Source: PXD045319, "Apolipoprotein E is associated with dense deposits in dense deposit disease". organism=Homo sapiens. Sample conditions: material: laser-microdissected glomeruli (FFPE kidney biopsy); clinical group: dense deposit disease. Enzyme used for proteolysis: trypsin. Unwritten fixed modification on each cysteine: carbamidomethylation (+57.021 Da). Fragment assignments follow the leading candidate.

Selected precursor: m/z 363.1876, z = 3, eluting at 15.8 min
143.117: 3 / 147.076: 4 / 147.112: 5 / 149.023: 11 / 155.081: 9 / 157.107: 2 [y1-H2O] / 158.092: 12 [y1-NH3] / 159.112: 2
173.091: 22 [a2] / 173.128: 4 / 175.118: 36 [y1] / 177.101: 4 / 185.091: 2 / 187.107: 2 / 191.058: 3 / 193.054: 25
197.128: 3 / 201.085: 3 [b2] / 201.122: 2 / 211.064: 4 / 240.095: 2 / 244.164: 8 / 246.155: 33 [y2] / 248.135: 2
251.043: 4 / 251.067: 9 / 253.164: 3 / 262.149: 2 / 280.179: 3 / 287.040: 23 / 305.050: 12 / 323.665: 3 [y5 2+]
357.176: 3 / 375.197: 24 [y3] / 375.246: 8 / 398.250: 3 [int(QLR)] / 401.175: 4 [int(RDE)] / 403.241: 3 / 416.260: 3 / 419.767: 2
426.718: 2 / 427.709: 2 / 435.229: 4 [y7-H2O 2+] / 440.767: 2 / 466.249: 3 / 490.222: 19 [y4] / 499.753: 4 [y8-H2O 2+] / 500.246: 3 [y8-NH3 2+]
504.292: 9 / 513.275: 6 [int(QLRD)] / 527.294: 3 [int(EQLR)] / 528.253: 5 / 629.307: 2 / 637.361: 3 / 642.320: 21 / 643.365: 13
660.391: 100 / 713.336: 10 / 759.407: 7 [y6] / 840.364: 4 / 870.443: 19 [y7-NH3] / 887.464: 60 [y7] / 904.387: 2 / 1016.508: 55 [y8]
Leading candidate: AEQLRDEAR, firm, 99%
PTMs: none
Monoisotopic mass: 1086.5418 Da
Matched intensity: 48%
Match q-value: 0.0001
Observed mass: 1086.541 Da
Residues whose order the peaks leave open: none